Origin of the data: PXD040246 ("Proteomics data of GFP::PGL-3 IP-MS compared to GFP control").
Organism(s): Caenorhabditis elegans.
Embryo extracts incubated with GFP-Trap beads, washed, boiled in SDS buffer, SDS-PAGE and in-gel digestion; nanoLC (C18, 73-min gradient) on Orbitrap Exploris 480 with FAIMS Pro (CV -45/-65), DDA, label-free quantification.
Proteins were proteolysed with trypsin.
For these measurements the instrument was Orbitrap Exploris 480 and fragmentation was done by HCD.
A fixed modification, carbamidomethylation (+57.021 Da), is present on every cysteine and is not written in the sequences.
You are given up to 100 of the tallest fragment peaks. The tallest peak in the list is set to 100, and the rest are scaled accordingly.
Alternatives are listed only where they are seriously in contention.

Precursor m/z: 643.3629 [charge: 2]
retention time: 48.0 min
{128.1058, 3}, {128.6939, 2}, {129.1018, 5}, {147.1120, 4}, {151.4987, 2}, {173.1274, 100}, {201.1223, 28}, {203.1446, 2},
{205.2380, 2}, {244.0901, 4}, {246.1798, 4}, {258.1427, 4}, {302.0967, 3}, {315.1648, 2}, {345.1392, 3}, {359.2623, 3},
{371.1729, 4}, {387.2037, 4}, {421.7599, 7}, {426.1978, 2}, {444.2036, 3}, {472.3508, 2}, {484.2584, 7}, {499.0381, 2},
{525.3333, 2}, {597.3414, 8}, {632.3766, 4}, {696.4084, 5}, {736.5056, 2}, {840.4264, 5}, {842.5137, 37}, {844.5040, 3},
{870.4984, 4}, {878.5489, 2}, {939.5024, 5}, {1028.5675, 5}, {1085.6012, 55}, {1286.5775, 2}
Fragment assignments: y1-H2O 129.1018, y1 147.1120, a2 173.1274, b2 201.1223, internal-GGE 244.0901, y2 246.1798, b3 258.1427, b4 315.1648, y3 359.2623, internal-PIC 371.1729, internal-ICL 387.2037, y7^2+ 421.7599, b5-H2O 426.1978, b5 444.2036, y4 472.3508, internal-PICL 484.2584, internal-PICLL 597.3414, y5 632.3766, internal-PICLLV 696.4084, y7 842.5137, y9 1028.5675, y10 1085.6012
Peptide: TVGGEPICLLVK (confident, 99%)
Chemical formula: C57H100N14O17S
Theoretical neutral mass: 1284.7112 Da
Precursor error: +0.1 ppm
Explained intensity: 87%
Bond coverage: 9 of 11
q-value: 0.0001
Neutral mass: 1284.711 Da
Stretches of unproven order: T1-V2, P6-I7